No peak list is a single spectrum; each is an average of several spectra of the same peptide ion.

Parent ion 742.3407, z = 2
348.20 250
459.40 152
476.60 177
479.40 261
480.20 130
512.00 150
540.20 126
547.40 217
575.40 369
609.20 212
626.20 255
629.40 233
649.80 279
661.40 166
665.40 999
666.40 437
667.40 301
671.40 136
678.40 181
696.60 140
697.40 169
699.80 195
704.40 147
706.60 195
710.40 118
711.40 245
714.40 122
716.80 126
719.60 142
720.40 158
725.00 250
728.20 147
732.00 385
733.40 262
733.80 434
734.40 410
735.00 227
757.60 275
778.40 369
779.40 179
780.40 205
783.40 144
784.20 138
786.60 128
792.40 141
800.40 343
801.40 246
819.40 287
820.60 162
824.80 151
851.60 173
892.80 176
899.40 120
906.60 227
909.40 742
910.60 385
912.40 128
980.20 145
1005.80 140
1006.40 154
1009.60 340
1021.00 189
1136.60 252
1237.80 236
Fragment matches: 348.20 is y3, 479.40 is y4, 665.40 is y5, 778.40 is y6, 909.40 is y7, 1237.80 is y10, 575.40 is b5, 819.40 is b7, 1136.60 is b9, 547.40 is a5, 733.80 is precursor-H2O^2, 666.40 is y5 iso1, 779.40 is y6 iso1, 820.60 is b7 iso1, 910.60 is y7 iso1
Peptide: M[Oxidation]VNDVMIWMNSK 99%
Mods: oxidation on M1; Formula: C63H102N16O19S3; Cleavages seen: 6 of 11; Residues the ladder does not order: M1-V2, N3-V5, N10-K12

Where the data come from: The specimen is from Danio rerio. These are CID spectra. MS2 resolution: low (0.5 m/z tolerance).